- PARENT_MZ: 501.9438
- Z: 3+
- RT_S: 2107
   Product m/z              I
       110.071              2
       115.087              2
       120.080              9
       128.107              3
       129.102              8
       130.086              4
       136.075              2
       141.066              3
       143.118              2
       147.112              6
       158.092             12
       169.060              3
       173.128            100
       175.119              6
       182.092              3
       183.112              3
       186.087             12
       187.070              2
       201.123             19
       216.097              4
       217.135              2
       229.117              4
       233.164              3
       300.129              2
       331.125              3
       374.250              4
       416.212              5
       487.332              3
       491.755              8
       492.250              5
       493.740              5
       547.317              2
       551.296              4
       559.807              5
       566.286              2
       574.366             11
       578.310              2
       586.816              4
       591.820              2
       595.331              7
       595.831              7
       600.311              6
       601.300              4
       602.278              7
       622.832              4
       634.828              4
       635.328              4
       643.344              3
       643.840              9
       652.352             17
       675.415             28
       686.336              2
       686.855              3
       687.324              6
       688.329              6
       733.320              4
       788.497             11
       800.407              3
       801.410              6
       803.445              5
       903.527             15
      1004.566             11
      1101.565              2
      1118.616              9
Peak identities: y1 147.112; y3 374.250; y4 487.332; y5 574.366; y6 675.415; y7 788.497; y8 903.527; y9 1004.566; y10 1118.616; y10++ 559.807; y11++ 595.331; y12++ 652.352; b2 201.123; b6 601.300; y1-H2O 129.102; y1-NH3 130.086; y10-NH3++ 551.296; y11-NH3++ 586.816; y12-H2O++ 643.344; y12-NH3++ 643.840; b2-H2O 183.112; a2 173.128; int(NA-CO) 158.092; int(NA) 186.087; int(NT) 216.097; int(DI) 229.117; int(NAN) 300.129; int(NTD) 331.125; y11++ iso1 595.831
Likeliest peptide: SLNANTDITSLARK
Conf.: 99%
Also possible: none found
PTMs: none; Molecular formula: C62H110N20O23; Mass error: +2.9 ppm; Matched intensity: 71%; Backbone bonds with an ion: 11 of 13; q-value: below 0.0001

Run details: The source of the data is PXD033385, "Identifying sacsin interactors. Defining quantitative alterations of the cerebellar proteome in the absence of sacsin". The study's record names Homo sapiens and Mus musculus. Proteins were subjected to digestion with trypsin. Fragmentation = HCD.